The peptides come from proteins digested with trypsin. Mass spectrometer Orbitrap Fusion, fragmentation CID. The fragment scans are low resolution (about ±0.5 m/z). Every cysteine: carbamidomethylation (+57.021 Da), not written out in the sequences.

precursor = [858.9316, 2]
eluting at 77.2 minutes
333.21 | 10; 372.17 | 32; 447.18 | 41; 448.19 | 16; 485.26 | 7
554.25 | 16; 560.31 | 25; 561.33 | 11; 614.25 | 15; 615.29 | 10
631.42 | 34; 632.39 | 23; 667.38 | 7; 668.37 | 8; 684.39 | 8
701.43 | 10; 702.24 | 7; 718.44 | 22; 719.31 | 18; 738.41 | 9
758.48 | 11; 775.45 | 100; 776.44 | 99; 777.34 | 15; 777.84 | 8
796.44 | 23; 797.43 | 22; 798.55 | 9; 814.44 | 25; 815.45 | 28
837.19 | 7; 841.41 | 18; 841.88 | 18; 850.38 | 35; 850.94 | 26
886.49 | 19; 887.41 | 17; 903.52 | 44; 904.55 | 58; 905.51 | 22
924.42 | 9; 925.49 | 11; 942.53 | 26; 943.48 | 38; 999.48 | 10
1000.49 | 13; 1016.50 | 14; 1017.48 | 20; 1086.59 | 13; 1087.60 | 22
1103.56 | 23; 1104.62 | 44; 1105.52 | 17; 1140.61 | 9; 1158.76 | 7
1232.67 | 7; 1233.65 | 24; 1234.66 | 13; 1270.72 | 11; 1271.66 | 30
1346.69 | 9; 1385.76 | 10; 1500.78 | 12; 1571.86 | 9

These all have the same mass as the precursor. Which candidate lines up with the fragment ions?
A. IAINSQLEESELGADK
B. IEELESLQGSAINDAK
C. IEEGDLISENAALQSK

IEELESLQGSAINDAK (B).

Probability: 0.99
Peak labels: y3 (333.21); b3 (372.17); y4 (447.18); y4 M+1 (448.19); b4 (485.26); y5 (560.31); y5 M+1 (561.33); b5 (614.25); y6 (631.42); b6 (701.43); y7 (718.44); y8 (775.45); b7-H2O (796.44); b7 (814.44); precursor-H2O++ (850.38); y9-NH3 (886.49); y9 (903.52); b8-H2O (924.42); b8-NH3 (925.49); b8 (942.53); b9 (999.48); y10 (1016.50); b10 (1086.59); y11 (1103.56); b11-NH3 (1140.61); y12 (1232.67); b12 (1270.72)